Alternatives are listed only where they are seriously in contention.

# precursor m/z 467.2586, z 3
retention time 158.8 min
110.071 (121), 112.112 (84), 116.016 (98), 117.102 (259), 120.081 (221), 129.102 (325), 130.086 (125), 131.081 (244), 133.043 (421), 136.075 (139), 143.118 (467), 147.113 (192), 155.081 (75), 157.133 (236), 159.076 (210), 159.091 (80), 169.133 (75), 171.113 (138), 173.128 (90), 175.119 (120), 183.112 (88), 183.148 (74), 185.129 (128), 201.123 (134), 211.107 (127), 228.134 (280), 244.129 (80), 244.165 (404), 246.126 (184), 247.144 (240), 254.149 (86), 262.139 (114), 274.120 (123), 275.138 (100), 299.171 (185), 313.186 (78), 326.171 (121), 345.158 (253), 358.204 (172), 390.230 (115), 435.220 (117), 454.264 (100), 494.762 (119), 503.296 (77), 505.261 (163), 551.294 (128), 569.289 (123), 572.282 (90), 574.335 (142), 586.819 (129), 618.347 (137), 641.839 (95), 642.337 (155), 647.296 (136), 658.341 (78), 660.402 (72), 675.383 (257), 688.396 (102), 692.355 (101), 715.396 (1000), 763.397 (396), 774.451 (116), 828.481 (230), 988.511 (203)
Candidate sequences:
* VQALC[Carbamidomethyl]LPLDKDK [99%]
Modified residues: carbamidomethylation on C5; Molecular formula: C61H106N16O19S; Calculated monoisotopic mass: 1398.7541 Da; Precursor mass error: -0.1 ppm; Share of listed intensity explained: 46%; Source protein: Plasmalemma vesicle-associated protein (PLVAP, Q9BX97); Position in protein: 221-232; Taxon: Homo sapiens; Precursor neutral mass: 1398.754 Da; Stretches of unproven order: V1-Q2
Ions assigned: 147.11 (y_1); 262.14 (y_2); 390.23 (y_3); 505.26 (y_4); 618.35 (y_5); 715.40 (y_6); 358.20 (y_6(2+)); 828.48 (y_7); 988.51 (y_8); 494.76 (y_8(2+)); 586.82 (y_10(2+)); 228.13 (b_2); 299.17 (b_3); 572.28 (b_5); 129.10 (y_1-H2O); 130.09 (y_1-NH3); 244.13 (y_2-H2O); 641.84 (y_11-H2O(2+)); 642.34 (y_11-NH3(2+)); 211.11 (b_2-NH3); 313.19 (QAL internal); 326.17 (PLD internal); 345.16 (ALC[Carbamidomethyl] internal); 454.26 (PLDK internal); 569.29 (PLDKD internal); 133.04 (imm C(cam))

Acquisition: Species sampled: Homo sapiens. Recorded for this sample: fraction: 08. Peptides were produced with trypsin as the protease. Fragmentation by HCD.